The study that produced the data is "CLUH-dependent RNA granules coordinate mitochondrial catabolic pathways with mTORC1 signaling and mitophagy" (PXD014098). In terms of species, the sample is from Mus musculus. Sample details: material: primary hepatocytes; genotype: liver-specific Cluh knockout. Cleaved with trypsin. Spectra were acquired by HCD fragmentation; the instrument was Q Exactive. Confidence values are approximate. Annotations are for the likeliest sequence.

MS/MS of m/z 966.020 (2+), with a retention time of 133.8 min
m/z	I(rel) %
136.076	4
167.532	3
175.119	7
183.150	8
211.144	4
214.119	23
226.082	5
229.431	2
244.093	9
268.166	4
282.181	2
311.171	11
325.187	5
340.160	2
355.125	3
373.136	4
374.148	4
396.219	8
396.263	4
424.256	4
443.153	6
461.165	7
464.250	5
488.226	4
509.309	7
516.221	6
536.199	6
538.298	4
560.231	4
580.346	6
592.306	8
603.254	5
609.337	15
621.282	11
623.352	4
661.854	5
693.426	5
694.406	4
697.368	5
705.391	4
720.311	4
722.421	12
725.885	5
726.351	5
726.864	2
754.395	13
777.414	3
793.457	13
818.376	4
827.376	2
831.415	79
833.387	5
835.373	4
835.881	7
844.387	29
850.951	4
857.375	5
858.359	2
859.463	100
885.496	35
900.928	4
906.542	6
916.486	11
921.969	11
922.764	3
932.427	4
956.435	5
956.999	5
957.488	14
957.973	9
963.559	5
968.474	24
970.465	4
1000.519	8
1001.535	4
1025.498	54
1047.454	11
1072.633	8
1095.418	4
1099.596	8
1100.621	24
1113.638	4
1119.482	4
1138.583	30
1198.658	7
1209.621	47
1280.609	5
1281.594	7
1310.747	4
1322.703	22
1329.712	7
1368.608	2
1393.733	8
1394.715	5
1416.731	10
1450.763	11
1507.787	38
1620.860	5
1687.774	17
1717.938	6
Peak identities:
175.12  y1 +R
621.28  y6
831.42  y8 +PL
968.47  y9 +H
1025.50  y10 +G
1138.58  y11 +L
1209.62  y12 +A
1322.70  y13 +I
661.85  y13 2+
1393.73  y14 +A
697.37  y14 2+
1450.76  y15 +G
725.89  y15 2+
1507.79  y16 +G
754.40  y16 2+
1620.86  y17 +L
859.46  y18 2+ +P
916.49  y19 2+ +N
214.12  b2 +VN
311.17  b3 +P
424.26  b4 +L
538.30  b6 +GG
609.34  b7 +A
722.42  b8 +I
793.46  b9 +A
906.54  b10 +L
963.56  b11 +G
1100.62  b12 +H
1310.75  b14 +PL
850.95  y18-NH3 2+
464.25  b5-NH3
592.31  b7-NH3
705.39  b8-NH3
396.26  a4
1072.63  a12
183.15  int. PL-CO
211.14  int. PL
268.17  int. PLG
325.19  int. NPL
509.31  int. PLGGAI
Shortlist:
  VNPLGGAIALGHPLGC[+57.0215]TGAR: 0.99
Formula: C83H139N27O24S
Explained intensity: 63%
Bond coverage: 14 of 19
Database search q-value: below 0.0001
Order taken from the database: P13-L14, G15-A19
Likely co-fragmented peptide: ASYGHSMVVDPWGTVVAR, charge 2, m/z 966.48; its peaks: b5 516.22, b6 603.25, y8 885.50, b9 932.43, y9 1000.52, b10 1047.45, y10 1099.60, y11 1198.66, y13 1416.73